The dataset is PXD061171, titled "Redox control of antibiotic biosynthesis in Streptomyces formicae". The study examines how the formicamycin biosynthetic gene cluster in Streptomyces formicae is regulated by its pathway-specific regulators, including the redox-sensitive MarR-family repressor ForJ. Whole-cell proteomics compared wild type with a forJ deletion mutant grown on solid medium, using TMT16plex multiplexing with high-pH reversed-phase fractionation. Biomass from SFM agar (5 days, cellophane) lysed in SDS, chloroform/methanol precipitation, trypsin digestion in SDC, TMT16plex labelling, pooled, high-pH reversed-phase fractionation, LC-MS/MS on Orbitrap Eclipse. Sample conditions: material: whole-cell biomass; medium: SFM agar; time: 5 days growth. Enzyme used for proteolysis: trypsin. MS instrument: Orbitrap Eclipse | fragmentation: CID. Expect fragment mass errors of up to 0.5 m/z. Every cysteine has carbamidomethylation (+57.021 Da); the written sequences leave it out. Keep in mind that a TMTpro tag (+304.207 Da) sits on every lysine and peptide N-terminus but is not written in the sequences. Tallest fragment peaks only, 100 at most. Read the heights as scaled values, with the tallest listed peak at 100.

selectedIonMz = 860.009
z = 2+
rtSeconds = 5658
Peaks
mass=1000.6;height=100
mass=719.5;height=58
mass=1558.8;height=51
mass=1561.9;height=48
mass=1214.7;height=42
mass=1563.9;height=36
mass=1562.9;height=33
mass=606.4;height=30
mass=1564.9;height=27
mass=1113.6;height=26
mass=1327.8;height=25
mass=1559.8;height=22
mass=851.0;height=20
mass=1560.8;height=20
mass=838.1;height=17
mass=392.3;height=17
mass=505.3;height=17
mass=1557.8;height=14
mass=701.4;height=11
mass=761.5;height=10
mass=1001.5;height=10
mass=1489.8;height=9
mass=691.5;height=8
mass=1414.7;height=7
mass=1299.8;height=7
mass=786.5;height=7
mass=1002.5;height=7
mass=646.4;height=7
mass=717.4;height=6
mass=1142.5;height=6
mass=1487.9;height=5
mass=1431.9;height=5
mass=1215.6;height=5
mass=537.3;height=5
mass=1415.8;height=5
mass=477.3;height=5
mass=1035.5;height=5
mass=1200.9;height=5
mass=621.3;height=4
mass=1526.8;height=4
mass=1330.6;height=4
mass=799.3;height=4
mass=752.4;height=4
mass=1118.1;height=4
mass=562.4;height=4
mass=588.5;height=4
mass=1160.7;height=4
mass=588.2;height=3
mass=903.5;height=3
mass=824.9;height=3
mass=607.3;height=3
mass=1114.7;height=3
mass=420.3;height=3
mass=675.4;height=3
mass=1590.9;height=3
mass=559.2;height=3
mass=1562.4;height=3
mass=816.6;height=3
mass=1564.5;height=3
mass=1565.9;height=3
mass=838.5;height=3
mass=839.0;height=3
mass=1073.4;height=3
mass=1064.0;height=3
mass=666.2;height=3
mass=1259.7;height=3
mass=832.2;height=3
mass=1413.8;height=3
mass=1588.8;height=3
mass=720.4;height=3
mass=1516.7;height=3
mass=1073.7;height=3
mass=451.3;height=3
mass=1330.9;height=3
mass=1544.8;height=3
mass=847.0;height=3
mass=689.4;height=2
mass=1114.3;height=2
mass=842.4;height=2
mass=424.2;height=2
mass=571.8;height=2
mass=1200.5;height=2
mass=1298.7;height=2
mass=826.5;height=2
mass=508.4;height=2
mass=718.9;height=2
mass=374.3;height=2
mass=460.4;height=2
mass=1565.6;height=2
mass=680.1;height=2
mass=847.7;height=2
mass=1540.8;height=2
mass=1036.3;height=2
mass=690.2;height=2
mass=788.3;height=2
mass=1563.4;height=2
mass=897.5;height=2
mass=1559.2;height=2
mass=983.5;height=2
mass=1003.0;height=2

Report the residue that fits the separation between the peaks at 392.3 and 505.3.
gap=113.0; residue=leucine or isoleucine (L/I); residue mass=113.1

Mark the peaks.
460.4 y4; 646.4 y6; 717.4 y7; 903.5 y8; 1000.6 y9; 1113.6 y10; 1214.7 y11; 1327.8 y12; 392.3 b1; 505.3 b2; 606.4 b3; 719.5 b4; 816.6 b5; 1073.7 b7; 1160.7 b8; 1259.7 b9; 1330.9 b10; 1431.9 b11; 983.5 y9-NH3; 701.4 b4-H2O; 1413.8 b11-H2O; 477.3 a2; 691.5 a4; 851.0 precursor-H2O²⁺; 607.3 b3+i; 720.4 b4+i; 1001.5 y9+i; 1215.6 y11+i

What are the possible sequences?
SITLPWASVATLR, 99%

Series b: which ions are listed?
b1, b2, b3, b4, b5, b7, b8, b9, b10 and b11.

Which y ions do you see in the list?
y4, y6, y7, y8, y9, y10, y11 and y12.